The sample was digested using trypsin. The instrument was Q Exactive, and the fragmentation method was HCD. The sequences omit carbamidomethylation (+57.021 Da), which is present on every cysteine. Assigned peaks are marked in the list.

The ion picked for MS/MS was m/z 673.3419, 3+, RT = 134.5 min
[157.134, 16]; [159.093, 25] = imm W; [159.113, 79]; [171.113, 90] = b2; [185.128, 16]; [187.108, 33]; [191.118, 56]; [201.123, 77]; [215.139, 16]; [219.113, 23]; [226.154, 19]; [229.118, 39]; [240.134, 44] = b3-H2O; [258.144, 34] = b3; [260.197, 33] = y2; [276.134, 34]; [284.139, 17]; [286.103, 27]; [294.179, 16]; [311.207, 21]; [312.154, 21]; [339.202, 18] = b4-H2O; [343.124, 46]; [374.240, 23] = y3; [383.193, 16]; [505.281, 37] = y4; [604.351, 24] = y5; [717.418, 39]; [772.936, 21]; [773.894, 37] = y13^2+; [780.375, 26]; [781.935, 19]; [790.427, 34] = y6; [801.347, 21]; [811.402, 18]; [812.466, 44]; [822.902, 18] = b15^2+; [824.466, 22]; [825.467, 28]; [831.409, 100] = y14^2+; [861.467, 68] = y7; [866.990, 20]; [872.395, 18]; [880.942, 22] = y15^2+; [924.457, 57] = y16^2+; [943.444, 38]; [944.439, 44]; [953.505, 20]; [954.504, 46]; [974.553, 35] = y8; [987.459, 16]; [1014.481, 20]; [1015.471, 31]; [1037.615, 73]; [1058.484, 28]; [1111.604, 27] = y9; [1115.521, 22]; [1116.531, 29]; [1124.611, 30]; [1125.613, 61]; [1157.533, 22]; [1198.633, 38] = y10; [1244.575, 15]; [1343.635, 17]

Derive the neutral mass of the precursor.
2017.004 Da; that is (m/z − 1.00728) times 3.

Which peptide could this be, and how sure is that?
- GLSVDSNFSHIAWVMNIK - 0.99

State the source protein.
Peroxiredoxin (aq_858, O67024), residues 72 to 89.